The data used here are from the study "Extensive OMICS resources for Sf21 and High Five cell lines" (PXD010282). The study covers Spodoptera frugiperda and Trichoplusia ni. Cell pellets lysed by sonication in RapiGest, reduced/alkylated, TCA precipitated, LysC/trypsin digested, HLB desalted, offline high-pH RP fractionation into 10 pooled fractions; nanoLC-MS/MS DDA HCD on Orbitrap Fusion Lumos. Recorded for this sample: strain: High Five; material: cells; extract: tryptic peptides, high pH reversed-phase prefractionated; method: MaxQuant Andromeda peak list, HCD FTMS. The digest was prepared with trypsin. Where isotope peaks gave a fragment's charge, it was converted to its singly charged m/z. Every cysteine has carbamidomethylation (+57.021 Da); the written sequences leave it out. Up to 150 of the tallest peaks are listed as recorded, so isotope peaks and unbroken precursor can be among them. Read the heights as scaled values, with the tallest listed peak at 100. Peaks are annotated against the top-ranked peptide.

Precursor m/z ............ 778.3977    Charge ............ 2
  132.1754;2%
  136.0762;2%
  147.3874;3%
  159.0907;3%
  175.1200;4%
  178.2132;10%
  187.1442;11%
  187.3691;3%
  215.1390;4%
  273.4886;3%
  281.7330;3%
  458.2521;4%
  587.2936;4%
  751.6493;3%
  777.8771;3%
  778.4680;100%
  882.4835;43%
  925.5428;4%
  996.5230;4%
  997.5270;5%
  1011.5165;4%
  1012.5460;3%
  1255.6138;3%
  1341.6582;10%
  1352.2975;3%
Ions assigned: y1+ +R = 175.12 | y3+ +PW = 458.25 | y4+ +E = 587.29 | y7+ +PVV = 882.48 | y8+ +E = 1011.52 | y11+ +SGW = 1341.66 | b2+ +TL = 215.14 | a2+ = 187.14 | imm(W) = 159.09
Match: TLSGWEPVVEPWR
Reliability: 0.99
Mods: none | Elemental formula: C73H106N18O20 | Theoretical neutral mass: 1554.7831 Da | Precursor error: -1.4 ppm | Cleavages seen: 6 of 12 | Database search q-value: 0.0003 | Measured neutral mass: 1554.781 Da | Residues the ladder does not order: T1-L2, S3-W5, P7-V9, P11-W12